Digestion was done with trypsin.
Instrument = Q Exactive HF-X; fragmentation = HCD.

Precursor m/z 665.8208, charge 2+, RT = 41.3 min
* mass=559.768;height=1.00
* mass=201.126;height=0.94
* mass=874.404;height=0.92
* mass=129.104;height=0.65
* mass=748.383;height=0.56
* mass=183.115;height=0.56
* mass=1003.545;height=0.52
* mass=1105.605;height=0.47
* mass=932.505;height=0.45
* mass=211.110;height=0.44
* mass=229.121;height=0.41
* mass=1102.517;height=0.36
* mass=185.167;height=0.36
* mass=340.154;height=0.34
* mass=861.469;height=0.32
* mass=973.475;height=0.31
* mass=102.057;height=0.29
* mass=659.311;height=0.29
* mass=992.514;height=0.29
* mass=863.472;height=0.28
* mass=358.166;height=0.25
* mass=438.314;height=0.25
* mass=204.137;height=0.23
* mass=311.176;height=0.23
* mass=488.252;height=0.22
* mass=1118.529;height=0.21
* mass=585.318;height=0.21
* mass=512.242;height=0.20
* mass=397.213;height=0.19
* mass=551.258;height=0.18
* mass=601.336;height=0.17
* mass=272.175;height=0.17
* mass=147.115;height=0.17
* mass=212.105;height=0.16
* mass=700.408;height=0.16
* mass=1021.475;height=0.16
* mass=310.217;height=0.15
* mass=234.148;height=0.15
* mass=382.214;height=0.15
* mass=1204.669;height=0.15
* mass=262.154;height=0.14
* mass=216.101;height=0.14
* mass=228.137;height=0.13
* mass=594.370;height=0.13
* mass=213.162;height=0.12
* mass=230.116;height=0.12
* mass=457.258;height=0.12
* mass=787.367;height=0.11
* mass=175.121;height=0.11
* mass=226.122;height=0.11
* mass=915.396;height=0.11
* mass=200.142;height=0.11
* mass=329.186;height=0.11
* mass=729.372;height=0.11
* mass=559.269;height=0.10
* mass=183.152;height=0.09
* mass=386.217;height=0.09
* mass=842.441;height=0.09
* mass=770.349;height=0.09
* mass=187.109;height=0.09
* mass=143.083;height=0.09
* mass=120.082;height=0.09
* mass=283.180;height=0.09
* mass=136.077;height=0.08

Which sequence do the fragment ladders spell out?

The precursor m/z of 665.8208 at charge 2+ translates to a neutral mass of 1329.627 Da.

Here is the y series, read from the C-terminus and starting from water plus a proton (19.018):
y1 147.115: +128.097 = K
y2 234.148: +87.033 = S
y3 397.213: +163.065 = Y
y4 512.242: +115.029 = D
y5 659.311: +147.069 = F
y6 787.367: +128.056 = Q
y7 874.404: +87.037 = S
y8 973.475: +99.071 = V
y9 1102.517: +129.042 = E
Gap from the last y ion to MH+: 228.12 = a gap, perhaps D + L/I, or E + V

Reading the b ions from the N-terminus, with a proton (1.007) as the start:
b2 229.121: +228.114 = a gap, perhaps D + L/I, or E + V
b3 358.166: +129.045 = E

The steps fix {228.114}EVSQFDYSK, where a mass stands for residues that they leave open.

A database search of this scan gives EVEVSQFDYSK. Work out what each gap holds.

228.114 Da is EV, whose residues add up to 228.111.
Whole peptide: calculated 1329.609 Da, measured 1329.627.

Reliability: 99%
Peak identities: a1 = 102.057; F immonium = 120.082; y1-H2O = 129.104; Y immonium = 136.077; y1 = 147.115; a2 = 201.126; b2-H2O = 211.110; b2 = 229.121; y2 = 234.148; b3-H2O = 340.154; b3 = 358.166; y3 = 397.213; y4 = 512.242; y5 = 659.311; y6-NH3 = 770.349; y6 = 787.367; y7 = 874.404; y8 = 973.475; y9 = 1102.517